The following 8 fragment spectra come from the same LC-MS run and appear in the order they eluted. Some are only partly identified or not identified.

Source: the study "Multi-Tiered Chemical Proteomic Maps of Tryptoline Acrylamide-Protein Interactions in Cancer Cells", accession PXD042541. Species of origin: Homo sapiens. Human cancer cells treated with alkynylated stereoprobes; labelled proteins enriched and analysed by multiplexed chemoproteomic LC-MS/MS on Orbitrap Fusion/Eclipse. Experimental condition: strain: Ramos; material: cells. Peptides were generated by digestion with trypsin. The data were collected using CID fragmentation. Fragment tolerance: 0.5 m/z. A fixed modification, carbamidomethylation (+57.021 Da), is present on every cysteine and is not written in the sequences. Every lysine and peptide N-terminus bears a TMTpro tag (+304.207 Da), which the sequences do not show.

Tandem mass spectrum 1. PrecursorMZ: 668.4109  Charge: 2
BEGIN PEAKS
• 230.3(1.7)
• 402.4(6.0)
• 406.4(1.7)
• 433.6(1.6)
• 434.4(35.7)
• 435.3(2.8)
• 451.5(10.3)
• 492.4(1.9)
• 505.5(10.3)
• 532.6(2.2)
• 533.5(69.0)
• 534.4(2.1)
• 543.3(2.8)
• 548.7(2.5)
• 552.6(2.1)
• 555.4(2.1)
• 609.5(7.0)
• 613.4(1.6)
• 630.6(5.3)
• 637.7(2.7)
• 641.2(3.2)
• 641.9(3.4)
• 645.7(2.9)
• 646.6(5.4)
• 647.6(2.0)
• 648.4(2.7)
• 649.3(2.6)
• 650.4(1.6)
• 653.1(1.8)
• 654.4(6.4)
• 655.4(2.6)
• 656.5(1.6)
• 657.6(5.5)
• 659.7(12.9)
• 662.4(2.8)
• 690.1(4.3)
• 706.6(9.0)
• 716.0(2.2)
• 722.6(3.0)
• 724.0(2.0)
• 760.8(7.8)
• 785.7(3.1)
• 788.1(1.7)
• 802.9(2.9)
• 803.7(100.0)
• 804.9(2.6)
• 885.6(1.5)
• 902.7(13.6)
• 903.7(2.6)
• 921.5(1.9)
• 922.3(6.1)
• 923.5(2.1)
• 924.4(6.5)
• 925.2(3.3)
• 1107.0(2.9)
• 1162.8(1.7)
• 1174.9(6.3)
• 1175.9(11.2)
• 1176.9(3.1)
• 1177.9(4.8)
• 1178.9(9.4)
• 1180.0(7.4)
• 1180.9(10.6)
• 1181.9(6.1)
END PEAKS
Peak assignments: 451.5 y(1) | 552.6 y(2) | 609.5 y(3) | 706.6 y(4) | 803.7 y(5) | 402.4 y(5)++ | 902.7 y(6) | 434.4 b(1) | 533.5 b(2) | 630.6 b(3) | 785.7 y(5)-H2O | 406.4 a(1) | 505.5 a(2) | 659.7 p-H2O++ | 435.3 b(1) isotope | 903.7 y(6) isotope
Best hit: EVPPGTK
ID confidence: 90%

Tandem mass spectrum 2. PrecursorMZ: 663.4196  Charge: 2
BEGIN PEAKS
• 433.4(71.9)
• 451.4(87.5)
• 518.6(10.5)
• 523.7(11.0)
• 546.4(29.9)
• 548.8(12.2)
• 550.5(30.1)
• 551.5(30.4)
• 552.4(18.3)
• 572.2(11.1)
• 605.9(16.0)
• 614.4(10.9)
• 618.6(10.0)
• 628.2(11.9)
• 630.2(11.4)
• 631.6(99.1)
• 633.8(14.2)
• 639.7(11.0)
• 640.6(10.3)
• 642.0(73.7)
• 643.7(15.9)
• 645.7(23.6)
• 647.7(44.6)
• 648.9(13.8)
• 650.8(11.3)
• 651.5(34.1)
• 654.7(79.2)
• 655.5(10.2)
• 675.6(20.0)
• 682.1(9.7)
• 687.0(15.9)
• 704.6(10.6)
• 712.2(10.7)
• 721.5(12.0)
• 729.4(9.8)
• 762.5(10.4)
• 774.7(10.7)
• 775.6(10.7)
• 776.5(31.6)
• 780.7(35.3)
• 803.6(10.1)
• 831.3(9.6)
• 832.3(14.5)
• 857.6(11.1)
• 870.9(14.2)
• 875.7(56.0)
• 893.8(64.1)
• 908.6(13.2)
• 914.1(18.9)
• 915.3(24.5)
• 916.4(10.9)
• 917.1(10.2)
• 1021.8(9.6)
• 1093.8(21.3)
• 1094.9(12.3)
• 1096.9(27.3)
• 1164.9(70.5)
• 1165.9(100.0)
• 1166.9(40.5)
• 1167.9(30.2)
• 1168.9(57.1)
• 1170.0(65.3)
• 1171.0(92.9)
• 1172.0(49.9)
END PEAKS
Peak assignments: 451.4 y(1) | 550.5 y(2) | 780.7 y(4) | 893.8 y(5) | 433.4 b(2) | 546.4 b(3) | 776.5 b(5) | 875.7 b(6) | 857.6 b(6)-H2O | 518.6 a(3) | 654.7 p-H2O++
Best hit: AGITEVK
ID confidence: 50%
Also possible: something else (confidence 50%)

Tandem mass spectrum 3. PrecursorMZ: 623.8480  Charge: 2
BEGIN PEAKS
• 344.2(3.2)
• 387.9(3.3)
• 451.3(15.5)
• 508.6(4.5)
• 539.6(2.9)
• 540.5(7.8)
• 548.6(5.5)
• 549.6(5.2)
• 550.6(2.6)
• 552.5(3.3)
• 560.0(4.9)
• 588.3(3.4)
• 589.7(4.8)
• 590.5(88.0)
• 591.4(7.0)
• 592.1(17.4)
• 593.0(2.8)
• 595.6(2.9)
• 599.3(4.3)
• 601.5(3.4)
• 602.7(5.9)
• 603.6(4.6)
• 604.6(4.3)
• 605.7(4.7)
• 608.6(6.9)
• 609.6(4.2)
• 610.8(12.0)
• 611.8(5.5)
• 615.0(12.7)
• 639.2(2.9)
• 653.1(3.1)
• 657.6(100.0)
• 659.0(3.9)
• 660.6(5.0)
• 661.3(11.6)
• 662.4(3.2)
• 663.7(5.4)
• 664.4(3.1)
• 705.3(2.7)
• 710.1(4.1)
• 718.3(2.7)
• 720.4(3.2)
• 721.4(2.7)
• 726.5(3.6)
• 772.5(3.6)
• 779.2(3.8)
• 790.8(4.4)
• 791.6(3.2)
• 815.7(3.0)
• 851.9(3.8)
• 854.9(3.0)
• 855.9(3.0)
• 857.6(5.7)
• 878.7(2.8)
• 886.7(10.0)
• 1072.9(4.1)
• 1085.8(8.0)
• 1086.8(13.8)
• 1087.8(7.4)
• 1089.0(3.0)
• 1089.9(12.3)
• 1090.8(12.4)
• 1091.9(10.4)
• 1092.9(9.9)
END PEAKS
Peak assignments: nothing assigned
Best hit: none found

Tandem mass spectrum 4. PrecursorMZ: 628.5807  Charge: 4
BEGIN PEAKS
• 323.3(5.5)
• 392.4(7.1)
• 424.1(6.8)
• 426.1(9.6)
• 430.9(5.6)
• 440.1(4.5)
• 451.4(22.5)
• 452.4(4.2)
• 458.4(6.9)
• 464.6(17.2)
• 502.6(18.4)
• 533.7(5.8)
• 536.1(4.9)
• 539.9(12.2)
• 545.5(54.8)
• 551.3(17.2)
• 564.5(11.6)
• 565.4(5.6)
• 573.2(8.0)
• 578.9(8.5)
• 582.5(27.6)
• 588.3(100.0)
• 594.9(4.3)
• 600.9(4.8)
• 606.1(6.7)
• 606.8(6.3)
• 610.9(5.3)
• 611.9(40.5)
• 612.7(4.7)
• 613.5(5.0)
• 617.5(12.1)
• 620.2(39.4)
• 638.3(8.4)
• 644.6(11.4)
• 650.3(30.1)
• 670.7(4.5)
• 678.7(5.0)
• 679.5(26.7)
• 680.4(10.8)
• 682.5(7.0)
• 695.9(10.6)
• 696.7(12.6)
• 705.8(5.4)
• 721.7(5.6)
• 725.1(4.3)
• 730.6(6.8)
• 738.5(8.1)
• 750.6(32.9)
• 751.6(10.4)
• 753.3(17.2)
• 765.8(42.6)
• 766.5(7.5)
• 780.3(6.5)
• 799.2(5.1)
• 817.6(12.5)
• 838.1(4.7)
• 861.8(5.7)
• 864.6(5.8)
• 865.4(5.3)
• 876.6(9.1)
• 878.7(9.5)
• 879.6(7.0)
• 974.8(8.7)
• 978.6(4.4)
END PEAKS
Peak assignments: nothing assigned
Best hit: not identified

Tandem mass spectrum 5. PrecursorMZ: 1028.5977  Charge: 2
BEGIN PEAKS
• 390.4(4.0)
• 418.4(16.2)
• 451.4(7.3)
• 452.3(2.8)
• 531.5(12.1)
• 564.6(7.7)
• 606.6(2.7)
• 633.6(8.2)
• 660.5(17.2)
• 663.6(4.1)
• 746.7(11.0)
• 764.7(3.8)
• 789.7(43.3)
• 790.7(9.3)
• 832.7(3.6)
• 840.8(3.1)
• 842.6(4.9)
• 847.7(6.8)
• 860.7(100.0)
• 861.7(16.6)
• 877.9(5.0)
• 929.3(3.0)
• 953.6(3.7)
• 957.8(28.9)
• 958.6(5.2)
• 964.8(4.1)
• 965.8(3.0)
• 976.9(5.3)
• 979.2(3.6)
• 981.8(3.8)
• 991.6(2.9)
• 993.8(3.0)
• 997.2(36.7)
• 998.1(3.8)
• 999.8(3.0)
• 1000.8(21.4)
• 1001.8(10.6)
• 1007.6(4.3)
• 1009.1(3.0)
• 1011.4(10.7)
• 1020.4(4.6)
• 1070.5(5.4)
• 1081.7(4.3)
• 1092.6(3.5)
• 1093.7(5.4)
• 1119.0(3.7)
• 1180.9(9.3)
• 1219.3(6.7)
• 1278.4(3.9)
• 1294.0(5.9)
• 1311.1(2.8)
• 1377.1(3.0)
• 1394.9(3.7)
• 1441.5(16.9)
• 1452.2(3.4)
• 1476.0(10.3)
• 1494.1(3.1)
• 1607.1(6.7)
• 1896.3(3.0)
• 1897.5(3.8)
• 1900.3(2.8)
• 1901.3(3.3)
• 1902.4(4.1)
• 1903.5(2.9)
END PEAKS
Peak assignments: nothing assigned
Best hit: unidentified

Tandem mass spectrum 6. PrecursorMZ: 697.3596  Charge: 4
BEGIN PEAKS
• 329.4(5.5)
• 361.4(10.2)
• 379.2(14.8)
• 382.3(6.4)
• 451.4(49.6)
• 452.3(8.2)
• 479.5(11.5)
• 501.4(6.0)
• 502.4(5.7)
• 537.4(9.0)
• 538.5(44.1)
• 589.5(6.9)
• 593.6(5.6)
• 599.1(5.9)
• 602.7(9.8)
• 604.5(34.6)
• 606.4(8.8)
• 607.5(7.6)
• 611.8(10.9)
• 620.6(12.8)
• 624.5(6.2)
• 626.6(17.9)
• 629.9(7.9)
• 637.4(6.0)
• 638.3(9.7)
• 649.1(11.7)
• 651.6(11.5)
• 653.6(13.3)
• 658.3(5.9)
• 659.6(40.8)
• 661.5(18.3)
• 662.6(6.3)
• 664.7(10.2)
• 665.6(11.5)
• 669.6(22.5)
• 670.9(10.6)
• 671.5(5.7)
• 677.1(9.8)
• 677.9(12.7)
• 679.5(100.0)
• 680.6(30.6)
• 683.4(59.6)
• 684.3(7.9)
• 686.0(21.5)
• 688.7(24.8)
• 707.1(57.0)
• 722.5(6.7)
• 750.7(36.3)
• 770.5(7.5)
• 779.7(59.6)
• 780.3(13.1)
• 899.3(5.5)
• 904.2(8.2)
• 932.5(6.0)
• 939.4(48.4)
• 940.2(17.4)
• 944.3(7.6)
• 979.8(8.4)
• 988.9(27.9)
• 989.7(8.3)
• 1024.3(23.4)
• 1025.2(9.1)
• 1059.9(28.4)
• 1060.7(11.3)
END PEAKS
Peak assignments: nothing assigned
Best hit: unknown

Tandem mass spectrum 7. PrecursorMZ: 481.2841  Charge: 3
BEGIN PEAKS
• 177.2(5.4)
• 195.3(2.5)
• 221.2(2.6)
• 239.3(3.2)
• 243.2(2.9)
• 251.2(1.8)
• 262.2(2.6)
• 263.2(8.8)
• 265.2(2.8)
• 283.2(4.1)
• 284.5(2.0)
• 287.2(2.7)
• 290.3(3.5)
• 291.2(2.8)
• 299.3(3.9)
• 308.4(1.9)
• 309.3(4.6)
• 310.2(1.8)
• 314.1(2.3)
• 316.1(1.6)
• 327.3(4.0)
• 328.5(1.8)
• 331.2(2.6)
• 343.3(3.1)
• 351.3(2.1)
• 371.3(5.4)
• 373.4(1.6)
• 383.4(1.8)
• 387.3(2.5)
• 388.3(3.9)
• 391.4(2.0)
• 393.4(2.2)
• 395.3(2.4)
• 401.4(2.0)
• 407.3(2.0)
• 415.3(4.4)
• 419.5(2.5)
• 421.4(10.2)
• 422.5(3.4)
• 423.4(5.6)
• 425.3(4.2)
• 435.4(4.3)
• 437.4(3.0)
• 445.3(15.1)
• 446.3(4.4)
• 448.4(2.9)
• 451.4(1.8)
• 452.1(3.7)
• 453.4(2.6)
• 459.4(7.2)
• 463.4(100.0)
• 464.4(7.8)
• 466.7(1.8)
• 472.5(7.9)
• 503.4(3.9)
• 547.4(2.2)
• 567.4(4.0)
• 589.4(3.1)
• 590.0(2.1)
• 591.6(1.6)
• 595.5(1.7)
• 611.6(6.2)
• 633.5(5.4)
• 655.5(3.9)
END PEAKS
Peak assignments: nothing assigned
Best hit: not identified

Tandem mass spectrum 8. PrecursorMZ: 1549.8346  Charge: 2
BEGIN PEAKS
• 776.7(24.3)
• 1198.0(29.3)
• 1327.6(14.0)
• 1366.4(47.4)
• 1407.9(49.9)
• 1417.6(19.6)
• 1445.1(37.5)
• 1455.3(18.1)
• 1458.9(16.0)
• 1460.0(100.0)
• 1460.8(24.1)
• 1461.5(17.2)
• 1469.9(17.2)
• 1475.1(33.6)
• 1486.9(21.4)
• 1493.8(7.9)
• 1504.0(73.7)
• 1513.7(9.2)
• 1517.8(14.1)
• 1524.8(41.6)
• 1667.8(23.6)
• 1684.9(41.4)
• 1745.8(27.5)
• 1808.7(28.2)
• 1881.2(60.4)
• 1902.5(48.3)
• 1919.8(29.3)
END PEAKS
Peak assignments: nothing assigned
Best hit: unassigned